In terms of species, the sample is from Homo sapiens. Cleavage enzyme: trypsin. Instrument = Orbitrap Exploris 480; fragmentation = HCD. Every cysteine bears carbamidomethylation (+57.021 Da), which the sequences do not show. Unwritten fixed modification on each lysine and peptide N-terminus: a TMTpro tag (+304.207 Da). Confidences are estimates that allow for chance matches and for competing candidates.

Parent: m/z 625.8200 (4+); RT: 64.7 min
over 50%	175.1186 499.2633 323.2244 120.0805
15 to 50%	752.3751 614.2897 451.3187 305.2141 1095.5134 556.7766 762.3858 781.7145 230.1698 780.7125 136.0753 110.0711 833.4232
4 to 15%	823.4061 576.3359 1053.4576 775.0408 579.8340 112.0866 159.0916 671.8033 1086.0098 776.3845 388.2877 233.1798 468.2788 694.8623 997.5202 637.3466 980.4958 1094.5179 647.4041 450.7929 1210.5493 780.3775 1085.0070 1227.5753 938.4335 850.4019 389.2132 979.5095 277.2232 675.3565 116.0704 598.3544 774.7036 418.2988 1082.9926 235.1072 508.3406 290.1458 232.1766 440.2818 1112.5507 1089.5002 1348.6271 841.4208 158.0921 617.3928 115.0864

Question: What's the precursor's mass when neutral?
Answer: 2499.251 Da, which is the difference m/z − 1.00728 multiplied by 4.

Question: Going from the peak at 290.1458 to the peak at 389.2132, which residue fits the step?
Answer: The distance between the peaks is 99.0674, which fits the residue mass of valine (V), 99.0684.

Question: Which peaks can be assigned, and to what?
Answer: 112.0866 (immonium R-NH3), 120.0805 (immonium F), 136.0753 (immonium Y), 158.0921 (y(1)-NH3+), 175.1186 (y(1)+), 235.1072 (int(SF)), 290.1458 (y(2)+), 305.2141 (tag ion), 389.2132 (y(3)+), 440.2818 (a(1)+), 450.7929 (b(2)++), 468.2788 (b(1)+), 499.2633 (y(8)++), 556.7766 (y(9)++), 579.8340 (b(4)++), 614.2897 (y(10)++), 637.3466 (b(5)++), 671.8033 (y(11)++), 675.3565 (y(5)-NH3+), 694.8623 (b(6)++), 752.3751 (b(7)++), 762.3858 (y(6)-NH3+), 833.4232 (y(7)-NH3+), 979.5095 (y(8)-H2O+), 980.4958 (y(8)-NH3+), 997.5202 (y(8)+), 1095.5134 (y(9)-NH3+), 1112.5507 (y(9)+), 1210.5493 (y(10)-NH3+), 1227.5753 (y(10)+)

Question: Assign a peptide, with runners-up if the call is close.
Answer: YKEEN[Deamidated]DDFASFRVDR, very strong

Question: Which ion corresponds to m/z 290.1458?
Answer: What appears at m/z 290.1458 is y(2)+, namely the last 2 residues (DR), charge 1+.